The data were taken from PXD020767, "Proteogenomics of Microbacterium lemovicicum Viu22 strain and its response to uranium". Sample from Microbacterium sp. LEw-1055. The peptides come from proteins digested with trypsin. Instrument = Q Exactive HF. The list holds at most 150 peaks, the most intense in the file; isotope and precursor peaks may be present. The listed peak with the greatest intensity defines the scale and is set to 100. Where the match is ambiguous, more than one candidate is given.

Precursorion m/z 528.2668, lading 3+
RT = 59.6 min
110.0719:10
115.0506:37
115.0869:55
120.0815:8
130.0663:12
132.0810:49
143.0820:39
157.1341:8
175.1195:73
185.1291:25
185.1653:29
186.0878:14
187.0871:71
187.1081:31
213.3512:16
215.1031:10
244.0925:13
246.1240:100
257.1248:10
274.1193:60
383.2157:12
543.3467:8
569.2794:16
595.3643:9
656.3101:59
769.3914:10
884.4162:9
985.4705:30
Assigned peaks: 175.1195 y1, 383.2157 y3, 569.2794 y5, 656.3101 y6, 769.3914 y7, 884.4162 y8, 985.4705 y9, 143.0820 b2, 115.0869 a2, 110.0719 immonium H
Assignment: AAQDVLTDISGEAHR
Assignment confidence: near certain, 99%
Runners-up: none found
Modifications: none | Molecular formula: C65H107N21O25 | Calculated monoisotopic mass: 1581.7747 Da | Precursor mass error: +2.4 ppm | Explained intensity: 38% | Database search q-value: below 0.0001 | Measured neutral mass: 1581.779 Da | Order not shown by the fragments: Q3-L6, G11-E12, A13-H14